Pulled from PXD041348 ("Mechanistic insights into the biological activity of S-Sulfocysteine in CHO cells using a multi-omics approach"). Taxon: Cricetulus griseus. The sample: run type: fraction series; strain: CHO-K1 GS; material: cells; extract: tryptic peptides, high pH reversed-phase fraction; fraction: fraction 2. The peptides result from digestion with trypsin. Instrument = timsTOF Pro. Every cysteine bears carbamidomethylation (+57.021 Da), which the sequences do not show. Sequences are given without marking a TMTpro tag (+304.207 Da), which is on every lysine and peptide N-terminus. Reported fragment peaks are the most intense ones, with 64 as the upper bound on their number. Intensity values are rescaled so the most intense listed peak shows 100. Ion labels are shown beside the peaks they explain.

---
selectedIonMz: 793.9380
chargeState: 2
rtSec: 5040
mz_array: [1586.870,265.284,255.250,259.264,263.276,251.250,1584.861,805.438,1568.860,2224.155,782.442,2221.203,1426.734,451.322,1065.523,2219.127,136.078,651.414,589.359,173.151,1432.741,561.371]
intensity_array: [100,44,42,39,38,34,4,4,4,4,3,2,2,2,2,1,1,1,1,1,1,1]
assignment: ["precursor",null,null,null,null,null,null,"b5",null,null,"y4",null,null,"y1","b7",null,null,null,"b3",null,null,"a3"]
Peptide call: GNLTDMEAK
Conf.: 90%
Other candidates: none found
Modified residues: only the fixed ones
Calculated mass: 1585.8631 Da
Mass error: -1.0 ppm
Matched intensity: 34%
Cleavages seen: 4 of 8
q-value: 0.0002
Measured neutral mass: 1585.861 Da
Residues the ladder does not order: G1-L3, T4-D5, M6-E7